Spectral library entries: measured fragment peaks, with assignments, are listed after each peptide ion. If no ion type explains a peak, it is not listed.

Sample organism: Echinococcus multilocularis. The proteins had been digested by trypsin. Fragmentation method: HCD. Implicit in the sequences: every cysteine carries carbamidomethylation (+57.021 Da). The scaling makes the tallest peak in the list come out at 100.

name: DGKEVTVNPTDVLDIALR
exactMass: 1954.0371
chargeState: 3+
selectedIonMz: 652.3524
mz_array: [157.1336, 158.0929, 171.1131, 173.1284, 175.1190, 181.0963, 185.1281, 186.1233, 199.1078, 201.1236, 212.1030, 214.1185, 229.1182, 271.1765, 283.1405, 288.2025, 294.1816, 296.1247, 301.1507, 314.1346, 315.1662, 342.2047, 359.2395, 402.1993, 412.1821, 428.1784, 430.1927, 472.3246, 501.2639, 511.2477, 529.2620, 556.8163, 587.3520, 612.2916, 630.3062, 700.4359, 711.3673, 729.3777, 799.5067, 826.3994, 843.4207, 914.5315, 1015.5809, 1094.6200, 1112.6375, 1156.5524]
intensity_array: [9.4, 8.5, 29.7, 17.1, 49.7, 8.0, 8.4, 7.7, 13.5, 21.2, 7.5, 7.6, 8.9, 8.2, 16.5, 9.2, 8.4, 20.4, 9.0, 27.9, 8.1, 7.7, 25.8, 8.3, 9.3, 12.4, 23.9, 75.3, 9.6, 8.1, 27.9, 14.3, 82.3, 19.3, 25.7, 83.8, 18.4, 35.0, 50.3, 11.1, 36.5, 100.0, 31.5, 11.4, 35.1, 9.1]
assignment: ["internal IA-28", "y(1)-17", "internal PT-28", "internal VT-28", "y(1)", "internal PT-18", "internal IA", "internal GK", "internal PT", "internal VT", "internal NP", "internal VN", "internal EV", "y(2)-17", "b(3)-18", "y(2)", "y(5)(2+)", "internal PTD-18", "b(3)", "internal PTD", "internal GKE", "y(6)-17(2+)", "y(3)", "a(4)", "b(4)-18", "internal NPTD", "b(4)", "y(4)", "a(5)", "b(5)-18", "b(5)", "y(10)(2+)", "y(5)", "b(6)-18", "b(6)", "y(6)", "b(7)-18", "b(7)", "y(7)", "b(8)-17", "b(8)", "y(8)", "y(9)", "y(10)-18", "y(10)", "b(11)"]
P(correct): 99%

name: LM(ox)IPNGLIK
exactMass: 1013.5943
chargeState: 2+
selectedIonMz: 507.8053
mz_array: [84.0816, 86.0971, 129.1025, 130.0862, 147.1126, 197.1283, 233.1336, 260.1973, 261.1269, 269.1245, 285.1555, 310.2126, 374.2089, 382.2087, 430.3002, 495.2926, 544.3412, 578.3269, 641.3983, 691.4147, 754.4869, 901.5185]
intensity_array: [8.0, 100.0, 11.8, 7.6, 15.1, 20.9, 15.0, 8.2, 68.6, 15.5, 4.3, 3.1, 2.9, 40.7, 7.9, 19.0, 5.7, 4.3, 74.6, 2.9, 29.2, 2.7]
assignment: ["imm K-17", "imm L/I", "y(1)-18", "y(1)-17", "y(1)", "b(2)-64", "a(2)", "y(2)", "b(2)", "internal PNG", "internal NGL", "b(3)-64", "b(3)", "internal IPNG", "y(4)", "internal PNGLI", "y(5)", "b(6)-64", "y(6)", "b(7)-64", "y(7)", "y(8)"]
P(correct): 99%

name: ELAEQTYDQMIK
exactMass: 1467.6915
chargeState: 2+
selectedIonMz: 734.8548
mz_array: [102.0555, 129.1024, 130.0864, 136.0757, 147.1128, 173.0921, 201.0869, 215.1390, 225.1230, 240.0977, 242.1859, 243.1339, 244.0932, 258.1082, 260.1968, 296.1598, 314.1717, 329.1443, 375.1315, 391.2375, 407.1538, 502.2697, 504.7449, 508.2041, 519.2962, 634.3240, 797.3862, 898.4326, 1008.4820, 1009.4671, 1026.4891, 1155.5391, 1226.5741]
intensity_array: [19.7, 100.0, 19.0, 18.2, 32.7, 11.8, 34.2, 83.2, 13.0, 9.1, 17.6, 32.3, 9.1, 6.2, 13.1, 13.5, 8.2, 6.3, 6.9, 10.5, 7.2, 10.0, 5.4, 7.0, 18.4, 18.2, 21.1, 31.3, 6.0, 18.0, 10.7, 9.5, 12.3]
assignment: ["a(1)", "y(1)-18", "y(1)-17", "imm Y", "y(1)", "internal AE-28", "internal AE", "a(2)", "b(2)-18", "internal EQ-18", "y(2)-18", "b(2)", "internal DQ", "internal EQ", "y(2)", "b(3)-18", "b(3)", "internal AEQ", "internal DQM", "y(3)", "internal YDQ", "y(4)-17", "y(8)-18(2+)", "internal QTYD", "y(4)", "y(5)", "y(6)", "y(7)", "y(8)-18", "y(8)-17", "y(8)", "y(9)", "y(10)"]
P(correct): 99%

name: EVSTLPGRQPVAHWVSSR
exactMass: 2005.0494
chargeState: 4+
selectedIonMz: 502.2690
mz_array: [143.1179, 159.0913, 161.0922, 171.0766, 171.1124, 175.1194, 189.0872, 197.1285, 201.1235, 211.1075, 229.1180, 298.1412, 349.1837, 386.1992, 439.2402, 448.2506, 492.9316, 530.6240, 530.9624, 634.3318, 690.3698, 730.3774, 738.8939, 771.3896, 795.4348, 842.4257, 889.4744]
intensity_array: [62.4, 32.4, 12.4, 25.6, 24.5, 45.3, 20.5, 11.1, 72.9, 20.2, 10.8, 12.9, 25.8, 29.0, 11.1, 62.8, 76.1, 11.3, 19.9, 100.0, 14.1, 16.1, 96.3, 21.0, 18.2, 19.5, 10.8]
assignment: ["internal VA-28", "imm W", "internal ST-28", "internal ST-18", "internal VA", "y(1)", "internal ST", "internal PV", "a(2)", "b(2)-18", "b(2)", "b(3)-18", "y(3)", "y(6)(2+)", "internal PGRQ", "y(4)", "y(13)(3+)", "y(14)(3+)", "y(14)(3+) iso1", "y(5)", "y(12)(2+)", "y(13)-17(2+)", "y(13)(2+)", "y(6)", "y(14)(2+)", "y(7)", "y(16)(2+)"]
P(correct): 99%

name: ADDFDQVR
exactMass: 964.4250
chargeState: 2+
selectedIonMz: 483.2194
mz_array: [72.0816, 84.0453, 88.0400, 101.0716, 120.0812, 158.0924, 159.0766, 175.1189, 187.0717, 274.1864, 302.0977, 402.2463, 517.2743, 664.3427, 779.3732, 894.4010]
intensity_array: [29.8, 29.8, 11.6, 11.1, 100.0, 8.6, 49.6, 46.9, 52.6, 9.3, 25.2, 46.7, 52.4, 40.4, 34.0, 9.2]
assignment: ["imm V", "imm Q-17", "imm D", "imm Q", "imm F", "y(1)-17", "a(2)", "y(1)", "b(2)", "y(2)", "b(3)", "y(3)", "y(4)", "y(5)", "y(6)", "y(7)"]
P(correct): 99%

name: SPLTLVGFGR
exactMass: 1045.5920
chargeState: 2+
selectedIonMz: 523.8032
mz_array: [74.0607, 86.0971, 120.0810, 157.0971, 158.0916, 175.1190, 183.1495, 185.0920, 185.1649, 187.1439, 197.1282, 211.1439, 213.1589, 215.1147, 215.1384, 232.1393, 280.1657, 294.1815, 298.1755, 312.1910, 379.2076, 381.2118, 399.2229, 419.2057, 436.2309, 471.2799, 494.2953, 518.2742, 535.2981, 648.3828, 749.4302, 844.5009, 862.5136]
intensity_array: [4.3, 100.0, 54.1, 52.5, 4.2, 17.2, 18.2, 49.8, 5.3, 11.6, 5.1, 11.5, 5.0, 5.3, 9.5, 4.1, 13.6, 11.7, 14.1, 8.7, 4.4, 17.2, 8.9, 3.4, 43.0, 5.5, 3.7, 4.4, 47.3, 41.7, 69.4, 4.7, 28.7]
assignment: ["imm T", "imm L/I", "imm F", "a(2)", "y(1)-17", "y(1)", "internal PL-28", "b(2)", "internal LV-28", "internal LT-28", "internal LT-18", "internal PL", "internal LV", "y(2)-17", "internal LT", "y(2)", "b(3)-18", "internal PLT-18", "b(3)", "internal PLT", "y(3)", "b(4)-18", "b(4)", "y(4)-17", "y(4)", "y(9)-18(2+)", "b(5)-18", "y(5)-17", "y(5)", "y(6)", "y(7)", "y(8)-18", "y(8)"]
P(correct): 99%